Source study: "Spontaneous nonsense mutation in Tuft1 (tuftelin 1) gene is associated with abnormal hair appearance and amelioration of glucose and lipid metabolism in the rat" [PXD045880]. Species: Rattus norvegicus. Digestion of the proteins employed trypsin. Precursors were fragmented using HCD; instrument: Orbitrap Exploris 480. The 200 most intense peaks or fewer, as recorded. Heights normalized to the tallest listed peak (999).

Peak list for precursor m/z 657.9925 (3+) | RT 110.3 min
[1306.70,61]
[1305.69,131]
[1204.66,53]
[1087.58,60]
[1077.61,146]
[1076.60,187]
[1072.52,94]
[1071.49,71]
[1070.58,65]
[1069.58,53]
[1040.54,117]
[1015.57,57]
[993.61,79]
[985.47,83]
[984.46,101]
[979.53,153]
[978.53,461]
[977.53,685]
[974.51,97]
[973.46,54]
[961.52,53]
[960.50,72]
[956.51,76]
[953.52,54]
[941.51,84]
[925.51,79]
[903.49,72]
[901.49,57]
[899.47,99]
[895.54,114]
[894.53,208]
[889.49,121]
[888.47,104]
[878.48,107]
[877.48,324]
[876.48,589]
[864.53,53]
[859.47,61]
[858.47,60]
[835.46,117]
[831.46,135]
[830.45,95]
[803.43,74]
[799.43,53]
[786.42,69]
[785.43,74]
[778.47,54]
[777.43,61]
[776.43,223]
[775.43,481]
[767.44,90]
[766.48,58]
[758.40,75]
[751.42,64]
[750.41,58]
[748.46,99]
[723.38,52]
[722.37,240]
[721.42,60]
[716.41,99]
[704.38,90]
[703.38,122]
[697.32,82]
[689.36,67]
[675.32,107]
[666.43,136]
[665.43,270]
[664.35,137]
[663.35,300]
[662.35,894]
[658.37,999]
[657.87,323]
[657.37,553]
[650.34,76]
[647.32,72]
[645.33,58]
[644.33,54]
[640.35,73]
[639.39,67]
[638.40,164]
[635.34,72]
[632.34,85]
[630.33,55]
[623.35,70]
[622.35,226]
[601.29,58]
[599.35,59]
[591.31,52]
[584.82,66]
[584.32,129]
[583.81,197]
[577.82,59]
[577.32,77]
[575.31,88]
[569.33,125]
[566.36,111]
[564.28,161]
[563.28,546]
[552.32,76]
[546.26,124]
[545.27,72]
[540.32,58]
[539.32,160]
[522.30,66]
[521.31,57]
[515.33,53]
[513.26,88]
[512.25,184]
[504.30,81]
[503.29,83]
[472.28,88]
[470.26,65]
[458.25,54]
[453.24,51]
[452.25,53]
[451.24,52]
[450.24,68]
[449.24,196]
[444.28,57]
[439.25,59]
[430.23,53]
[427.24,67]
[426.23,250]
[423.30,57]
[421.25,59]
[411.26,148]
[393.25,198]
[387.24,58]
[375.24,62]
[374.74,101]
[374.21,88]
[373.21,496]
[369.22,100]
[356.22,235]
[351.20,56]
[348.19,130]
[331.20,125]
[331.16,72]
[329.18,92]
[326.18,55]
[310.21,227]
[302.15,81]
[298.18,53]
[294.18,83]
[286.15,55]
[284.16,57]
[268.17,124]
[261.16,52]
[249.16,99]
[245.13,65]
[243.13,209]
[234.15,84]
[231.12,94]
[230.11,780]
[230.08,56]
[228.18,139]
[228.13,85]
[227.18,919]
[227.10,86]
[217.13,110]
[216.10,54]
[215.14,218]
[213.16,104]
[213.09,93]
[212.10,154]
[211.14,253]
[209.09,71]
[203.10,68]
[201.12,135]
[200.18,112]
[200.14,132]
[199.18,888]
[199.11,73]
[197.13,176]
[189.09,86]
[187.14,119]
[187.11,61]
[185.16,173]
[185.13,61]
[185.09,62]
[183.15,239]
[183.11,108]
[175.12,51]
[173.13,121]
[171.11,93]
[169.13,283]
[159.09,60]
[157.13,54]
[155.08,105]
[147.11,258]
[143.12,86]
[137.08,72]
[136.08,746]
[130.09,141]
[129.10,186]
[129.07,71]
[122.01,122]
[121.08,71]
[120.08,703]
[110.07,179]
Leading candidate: QVIEVFNASC[Methylthio]LSYVPEK
Chance of being right: 98%
Mods: methylthio (MMTS) blocking on C10 | Elemental formula: C88H138N20O27S2 | Monoisotopic mass: 1970.9482 Da | Explained intensity: 14% | Protein's organism: Rattus norvegicus | Precursor neutral mass: 1970.956 Da
Ions assigned: 136.08 = Imm-Y; 120.08 = Imm-F; 373.21 = y3; 147.11 = y1; 722.37 = y6; 129.10 = y1-H2O; 130.09 = y1-NH3; 200.14 = a2; 569.33 = b5; 835.46 = y7; 984.46 = y8; 830.45 = b7; 472.28 = y4; 374.21 = y3 13C; 228.13 = b2; 985.47 = y8 13C; 137.08 = Imm-Y 13C; 635.34 = y5; 1071.49 = y9; 121.08 = Imm-F 13C; 470.26 = b4; 187.11 = y3^2; 901.49 = b8; 452.25 = b4-H2O